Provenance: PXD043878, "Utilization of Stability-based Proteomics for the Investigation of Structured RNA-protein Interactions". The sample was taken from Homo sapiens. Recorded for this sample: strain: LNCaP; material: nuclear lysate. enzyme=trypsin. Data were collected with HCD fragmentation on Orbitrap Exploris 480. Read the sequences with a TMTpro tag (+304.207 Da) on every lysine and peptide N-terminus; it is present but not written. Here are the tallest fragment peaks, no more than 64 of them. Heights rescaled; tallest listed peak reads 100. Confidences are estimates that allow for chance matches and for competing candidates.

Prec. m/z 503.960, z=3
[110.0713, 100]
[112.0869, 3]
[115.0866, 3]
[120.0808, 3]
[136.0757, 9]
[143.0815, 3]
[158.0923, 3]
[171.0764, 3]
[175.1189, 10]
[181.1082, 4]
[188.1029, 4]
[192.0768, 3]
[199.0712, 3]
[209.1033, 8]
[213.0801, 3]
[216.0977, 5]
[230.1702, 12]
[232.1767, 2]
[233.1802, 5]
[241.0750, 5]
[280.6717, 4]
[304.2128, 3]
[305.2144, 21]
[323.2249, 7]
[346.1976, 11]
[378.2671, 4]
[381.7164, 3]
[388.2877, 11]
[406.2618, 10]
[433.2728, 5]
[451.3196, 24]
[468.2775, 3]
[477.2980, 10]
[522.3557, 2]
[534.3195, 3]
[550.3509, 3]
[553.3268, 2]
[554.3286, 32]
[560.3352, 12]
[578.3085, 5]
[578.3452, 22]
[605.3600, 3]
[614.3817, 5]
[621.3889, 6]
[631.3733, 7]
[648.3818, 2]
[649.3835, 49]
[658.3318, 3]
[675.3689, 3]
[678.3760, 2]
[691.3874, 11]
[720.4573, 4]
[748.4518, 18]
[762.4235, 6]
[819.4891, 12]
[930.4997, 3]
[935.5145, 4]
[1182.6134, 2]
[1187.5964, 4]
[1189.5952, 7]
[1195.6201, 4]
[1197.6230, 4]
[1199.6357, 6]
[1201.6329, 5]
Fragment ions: 110.07 -> immonium H, 649.38 -> b4, 554.33 -> y2, 451.32 -> y1, 578.35 -> b3, 305.21 -> intact tag, 748.45 -> b5, 819.49 -> b6, 560.34 -> b3-H2O, 346.20 -> y3^2, 691.39 -> y3, 406.26 -> b1, 477.30 -> b2, 209.10 -> int AH, 631.37 -> b4-H2O, 762.42 -> y4, 621.39 -> a4, 241.08 -> int HC, 720.46 -> a5, 378.27 -> a1, 181.11 -> int AH-CO, 213.08 -> int HC-CO, 550.35 -> a3, 381.72 -> y4^2
Candidate: TATAVAHCK
How sure: 0.99
Other possibilities: none in contention
Modified residues: only the fixed ones; Intensity explained: 69%; Bond coverage: 8 of 8; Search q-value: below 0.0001; Species: Homo sapiens; Measured neutral mass: 1508.858 Da; Order not fixed by the main ion series: none